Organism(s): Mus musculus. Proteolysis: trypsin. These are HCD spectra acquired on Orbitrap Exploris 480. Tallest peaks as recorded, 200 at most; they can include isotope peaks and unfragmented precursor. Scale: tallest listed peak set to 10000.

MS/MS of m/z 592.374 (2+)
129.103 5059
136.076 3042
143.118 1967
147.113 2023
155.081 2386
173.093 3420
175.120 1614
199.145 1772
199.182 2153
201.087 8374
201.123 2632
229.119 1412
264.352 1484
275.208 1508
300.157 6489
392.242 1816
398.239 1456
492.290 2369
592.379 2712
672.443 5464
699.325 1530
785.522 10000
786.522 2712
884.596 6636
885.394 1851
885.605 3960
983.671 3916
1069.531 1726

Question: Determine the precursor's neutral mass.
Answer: By the relation M = (m/z − 1.00728) × 2, M is 1182.733 Da.

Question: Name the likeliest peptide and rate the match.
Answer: AEVVLGNIIKK, probability 0.99

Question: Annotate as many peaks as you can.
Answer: 785.522 -> y7, 201.087 -> b2, 884.596 -> y8, 300.157 -> b3, 672.443 -> y6, 129.103 -> y1-H2O, 885.605 -> y8 isotope, 983.671 -> y9, 173.093 -> a2, 592.379 -> precursor 2+, 786.522 -> y7 isotope, 201.123 -> int(EV-CO), 147.113 -> y1, 199.145 -> int(VV), 275.208 -> y2, 398.239 -> int(LGNI), 229.119 -> int(EV)

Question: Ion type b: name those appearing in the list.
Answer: b2 and b3.